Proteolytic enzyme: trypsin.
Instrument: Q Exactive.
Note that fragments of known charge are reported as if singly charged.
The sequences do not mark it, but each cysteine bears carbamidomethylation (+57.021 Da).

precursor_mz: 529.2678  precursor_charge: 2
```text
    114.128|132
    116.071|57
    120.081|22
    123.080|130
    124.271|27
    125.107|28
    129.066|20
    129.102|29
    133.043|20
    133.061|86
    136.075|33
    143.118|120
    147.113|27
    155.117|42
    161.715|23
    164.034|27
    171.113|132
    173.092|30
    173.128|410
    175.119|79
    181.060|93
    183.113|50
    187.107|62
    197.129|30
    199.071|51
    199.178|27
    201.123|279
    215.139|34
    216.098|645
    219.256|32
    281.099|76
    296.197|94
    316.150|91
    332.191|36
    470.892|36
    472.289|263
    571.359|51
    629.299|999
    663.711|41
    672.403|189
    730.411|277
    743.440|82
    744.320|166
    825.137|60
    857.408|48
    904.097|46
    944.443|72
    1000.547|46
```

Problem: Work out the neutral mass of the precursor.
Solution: M = (m/z − 1.00728) × 2 = 1056.521 Da.

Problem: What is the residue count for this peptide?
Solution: Residues: 9.

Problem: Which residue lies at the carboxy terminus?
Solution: Residue: arginine (R).

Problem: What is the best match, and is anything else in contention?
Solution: LSLDPENNR - near certain, 99%

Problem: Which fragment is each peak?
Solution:
y1 175.119
y5 629.299
y6 744.320
y7 857.408
y8 944.443
b2 201.123
b2-H2O 183.113
b3-H2O 296.197
a2 173.128
internal SLD 316.150

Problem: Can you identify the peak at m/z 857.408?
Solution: That peak, m/z 857.408, is y7: the last 7 residues (LDPENNR), charge 1+.

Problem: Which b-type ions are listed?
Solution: b2.

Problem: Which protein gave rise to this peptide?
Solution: Beta sliding clamp (dnaN, P52023), residues 288 to 296 (other genes whose proteins hold it: 1).